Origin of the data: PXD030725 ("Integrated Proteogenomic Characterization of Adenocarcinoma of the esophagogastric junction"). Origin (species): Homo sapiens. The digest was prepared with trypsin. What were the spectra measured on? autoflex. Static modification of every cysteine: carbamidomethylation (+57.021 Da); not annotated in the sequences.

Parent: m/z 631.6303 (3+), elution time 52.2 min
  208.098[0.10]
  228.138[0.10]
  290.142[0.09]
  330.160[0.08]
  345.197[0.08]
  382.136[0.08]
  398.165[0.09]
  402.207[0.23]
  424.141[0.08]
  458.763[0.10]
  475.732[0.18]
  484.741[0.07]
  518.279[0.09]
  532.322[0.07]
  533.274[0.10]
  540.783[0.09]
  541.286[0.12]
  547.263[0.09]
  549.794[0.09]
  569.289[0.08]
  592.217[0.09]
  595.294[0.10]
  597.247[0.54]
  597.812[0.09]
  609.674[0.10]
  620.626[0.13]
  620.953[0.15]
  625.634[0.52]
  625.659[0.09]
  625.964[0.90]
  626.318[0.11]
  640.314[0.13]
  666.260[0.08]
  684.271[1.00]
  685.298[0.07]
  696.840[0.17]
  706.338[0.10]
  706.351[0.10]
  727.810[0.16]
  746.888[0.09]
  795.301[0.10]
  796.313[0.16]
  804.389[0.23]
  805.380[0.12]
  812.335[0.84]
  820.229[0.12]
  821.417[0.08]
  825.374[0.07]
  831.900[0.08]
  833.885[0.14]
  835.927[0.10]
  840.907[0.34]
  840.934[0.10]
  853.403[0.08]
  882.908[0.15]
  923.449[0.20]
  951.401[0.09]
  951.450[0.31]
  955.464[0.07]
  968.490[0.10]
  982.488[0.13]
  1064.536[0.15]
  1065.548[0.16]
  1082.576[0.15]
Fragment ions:
| m/z | ion |
|---|---|
| 290.14 | y2 |
| 597.25 | y4 |
| 684.27 | y5 |
| 812.34 | y6 |
| 882.91 | y14(2+) |
| 228.14 | b2 |
| 821.42 | b7 |
| 968.49 | b8 |
| 484.74 | b8(2+) |
| 541.29 | b9(2+) |
| 666.26 | y5-H2O |
| 795.30 | y6-NH3 |
| 398.17 | y6-NH3(2+) |
| 804.39 | b7-NH3 |
| 402.21 | b7-H2O(2+) |
| 951.45 | b8-NH3 |
| 475.73 | b8-H2O(2+) |
| 1064.54 | b9-NH3 |
| 640.31 | b11-NH3(2+) |
| 625.63 | precursor-H2O(3+) |
| 625.96 | precursor-NH3(3+) |
| 382.14 | int HED |
| 1065.55 | b9-NH3+i |
Putative peptide: QVVIHEDFIQSCFDR
Certainty: 99%
Modifications: only the fixed ones | Formula: C83H125N23O26S | Calculated mass: 1891.8887 Da | Intensity explained: 58% | Backbone bonds with an ion: 8 of 14 | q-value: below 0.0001 | Cleavage: one end was not made by the enzyme | Residues whose order the peaks leave open: V3-D7, C12-F13, D14-R15